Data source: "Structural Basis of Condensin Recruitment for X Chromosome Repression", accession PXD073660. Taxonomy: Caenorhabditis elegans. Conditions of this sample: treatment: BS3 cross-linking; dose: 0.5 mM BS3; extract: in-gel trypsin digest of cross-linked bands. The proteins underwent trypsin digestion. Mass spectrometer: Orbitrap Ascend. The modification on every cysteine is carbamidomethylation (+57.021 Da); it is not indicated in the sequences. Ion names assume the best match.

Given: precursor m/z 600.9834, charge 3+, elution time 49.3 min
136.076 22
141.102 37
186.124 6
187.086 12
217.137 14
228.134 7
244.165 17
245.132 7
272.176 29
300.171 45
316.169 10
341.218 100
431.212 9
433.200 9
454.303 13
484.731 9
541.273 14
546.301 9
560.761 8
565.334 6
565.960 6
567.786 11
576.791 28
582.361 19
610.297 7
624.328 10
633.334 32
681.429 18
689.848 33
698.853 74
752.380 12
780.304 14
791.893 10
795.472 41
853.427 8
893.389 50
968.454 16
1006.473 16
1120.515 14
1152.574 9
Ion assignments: 136.076 Imm-Y; 228.134 int(LN); 244.165 y2; 341.218 y3; 454.303 y4; 560.761 b9^2; 565.334 y5-NH3; 582.361 y5; 610.297 b10^2; 681.429 y6; 780.304 b6; 795.472 y7; 893.389 b7; 1006.473 b8; 1120.515 b9
Putative peptide: YDEKEDLLNVQIPPK - confident
Intensity explained: 43% | Cleavages seen: 8 of 14 | Protein's organism: Caenorhabditis elegans | Neutral mass: 1799.928 Da | Residues the ladder does not order: Y1-D6, P14-K15